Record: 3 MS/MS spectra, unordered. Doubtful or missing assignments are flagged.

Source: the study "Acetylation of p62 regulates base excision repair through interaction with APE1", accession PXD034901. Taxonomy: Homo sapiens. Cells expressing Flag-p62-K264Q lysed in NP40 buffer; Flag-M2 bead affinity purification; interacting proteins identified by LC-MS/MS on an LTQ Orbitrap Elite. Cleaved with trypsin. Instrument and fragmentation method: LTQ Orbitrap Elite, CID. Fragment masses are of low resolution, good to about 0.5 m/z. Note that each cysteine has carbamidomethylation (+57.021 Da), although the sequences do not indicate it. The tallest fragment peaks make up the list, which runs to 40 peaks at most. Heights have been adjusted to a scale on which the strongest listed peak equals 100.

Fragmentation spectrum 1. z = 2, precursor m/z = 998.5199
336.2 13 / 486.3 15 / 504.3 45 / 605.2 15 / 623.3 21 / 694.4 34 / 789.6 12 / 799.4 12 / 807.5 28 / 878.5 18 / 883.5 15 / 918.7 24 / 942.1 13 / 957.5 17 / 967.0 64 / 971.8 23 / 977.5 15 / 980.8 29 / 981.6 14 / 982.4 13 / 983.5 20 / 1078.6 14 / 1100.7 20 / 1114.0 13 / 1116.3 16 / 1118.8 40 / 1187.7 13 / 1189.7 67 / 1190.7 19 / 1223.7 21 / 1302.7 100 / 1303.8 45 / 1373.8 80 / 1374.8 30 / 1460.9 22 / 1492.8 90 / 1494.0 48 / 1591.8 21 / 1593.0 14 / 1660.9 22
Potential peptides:
  IYKVPSTEAEALASSLM(ox)GL (confidence 0.99)
Mods: oxidation on M17
Cleavages seen: 11 of 18
Species: Homo sapiens
Measured neutral mass: 1995.025 Da
Fragment annotation: [(336.2, "y3"), (623.3, "y6"), (694.4, "y7"), (807.5, "y8"), (878.5, "y9"), (1078.6, "y11"), (1492.8, "y15"), (1591.8, "y16"), (942.1, "y18++"), (504.3, "b4"), (789.6, "b7"), (918.7, "b8"), (1118.8, "b10"), (1189.7, "b11"), (1302.7, "b12"), (1373.8, "b13"), (1460.9, "b14"), (1660.9, "b16"), (1100.7, "b10-H2O"), (486.3, "b4-H2O or b9-H2O++"), (1190.7, "b11 isotope"), (1303.8, "b12 isotope"), (1374.8, "b13 isotope"), (1494.0, "y15 isotope")]

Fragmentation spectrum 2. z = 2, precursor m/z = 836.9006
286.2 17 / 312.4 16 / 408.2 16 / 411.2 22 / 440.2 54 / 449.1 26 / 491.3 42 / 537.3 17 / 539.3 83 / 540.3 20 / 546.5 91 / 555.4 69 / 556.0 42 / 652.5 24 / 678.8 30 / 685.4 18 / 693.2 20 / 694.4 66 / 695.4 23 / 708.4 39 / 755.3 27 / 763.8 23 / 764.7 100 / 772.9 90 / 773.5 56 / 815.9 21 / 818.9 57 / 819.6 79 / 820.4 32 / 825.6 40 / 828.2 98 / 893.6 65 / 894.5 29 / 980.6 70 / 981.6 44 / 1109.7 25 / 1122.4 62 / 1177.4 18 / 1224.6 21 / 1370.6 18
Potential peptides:
  (fo)-QEYDESGPSIVHRK (confidence 0.80)
Measured neutral mass: 1671.787 Da
Fragment annotation: [(440.2, "y3"), (539.3, "y4"), (652.5, "y5"), (893.6, "y8"), (980.6, "y9"), (1109.7, "y10"), (555.4, "y10++"), (1224.6, "y11"), (694.4, "y12++"), (449.1, "b3"), (693.2, "b5"), (1370.6, "b12"), (763.8, "b13++"), (685.4, "y12-H2O++"), (286.2, "b2 or y2-NH3"), (828.2, "precursor-H2O++"), (540.3, "y4 isotope"), (894.5, "y8 isotope"), (981.6, "y9 isotope")]

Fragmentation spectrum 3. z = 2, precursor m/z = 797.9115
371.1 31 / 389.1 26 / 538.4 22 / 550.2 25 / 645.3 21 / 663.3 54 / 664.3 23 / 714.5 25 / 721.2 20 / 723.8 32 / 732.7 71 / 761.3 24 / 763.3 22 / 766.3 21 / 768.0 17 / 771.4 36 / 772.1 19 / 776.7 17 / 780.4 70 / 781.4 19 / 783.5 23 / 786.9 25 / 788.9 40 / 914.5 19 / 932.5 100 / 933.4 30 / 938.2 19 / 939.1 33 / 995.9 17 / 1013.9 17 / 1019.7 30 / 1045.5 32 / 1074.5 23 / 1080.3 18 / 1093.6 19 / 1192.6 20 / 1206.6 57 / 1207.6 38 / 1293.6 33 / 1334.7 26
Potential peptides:
  MAVTFIGNSTAIQEL (confidence 0.99)
Mods: none
Cleavages seen: 8 of 14
Species: Homo sapiens
Measured neutral mass: 1593.808 Da
Fragment annotation: [(389.1, "y3"), (761.3, "y7"), (932.5, "y9"), (1045.5, "y10"), (1192.6, "y11"), (1293.6, "y12"), (550.2, "b5"), (663.3, "b6"), (1093.6, "b11"), (1206.6, "b12"), (1334.7, "b13"), (914.5, "y9-H2O"), (645.3, "b6-H2O"), (788.9, "precursor-H2O++"), (664.3, "b6 isotope"), (933.4, "y9 isotope"), (1207.6, "b12 isotope")]